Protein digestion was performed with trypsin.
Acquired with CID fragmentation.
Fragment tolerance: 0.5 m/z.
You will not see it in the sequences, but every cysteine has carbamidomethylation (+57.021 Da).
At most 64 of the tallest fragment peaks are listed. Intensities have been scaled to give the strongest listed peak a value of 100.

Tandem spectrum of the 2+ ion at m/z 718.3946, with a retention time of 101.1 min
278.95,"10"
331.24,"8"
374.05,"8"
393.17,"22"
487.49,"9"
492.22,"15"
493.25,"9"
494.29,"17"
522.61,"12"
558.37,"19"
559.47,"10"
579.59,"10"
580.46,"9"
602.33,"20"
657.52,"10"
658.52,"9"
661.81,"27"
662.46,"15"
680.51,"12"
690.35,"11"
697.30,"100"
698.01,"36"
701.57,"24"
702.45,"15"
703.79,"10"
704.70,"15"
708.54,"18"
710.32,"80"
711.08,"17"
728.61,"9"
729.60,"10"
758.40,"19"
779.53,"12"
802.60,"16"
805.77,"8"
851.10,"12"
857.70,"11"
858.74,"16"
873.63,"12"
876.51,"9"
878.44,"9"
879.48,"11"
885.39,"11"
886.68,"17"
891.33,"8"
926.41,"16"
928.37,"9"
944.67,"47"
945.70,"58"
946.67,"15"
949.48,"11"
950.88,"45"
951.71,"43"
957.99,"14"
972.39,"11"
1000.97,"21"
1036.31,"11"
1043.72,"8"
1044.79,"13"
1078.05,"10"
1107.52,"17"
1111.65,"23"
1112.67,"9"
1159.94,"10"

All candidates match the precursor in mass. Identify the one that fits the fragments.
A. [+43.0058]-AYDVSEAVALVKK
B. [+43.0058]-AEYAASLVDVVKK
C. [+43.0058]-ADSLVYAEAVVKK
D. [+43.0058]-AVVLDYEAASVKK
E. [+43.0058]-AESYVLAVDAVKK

The answer is A. Matched fragment ions of the b and y series: 17 for A, 2 for B, 2 for C, 3 for D and 5 for E.

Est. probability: 0.85
Matched peaks: y_3 at 374.05 | b_3 at 393.17 | y_4 at 487.49 | b_4 at 492.22 | y_10(2+) at 522.61 | y_5 at 558.37 | y_6 at 657.52 | b_6-18 at 690.35 | precursor-17(2+) at 710.32 | y_7 at 728.61 | b_7 at 779.53 | y_8 at 857.70 | b_8 at 878.44 | y_9 at 944.67 | b_9 at 949.48 | y_10 at 1043.72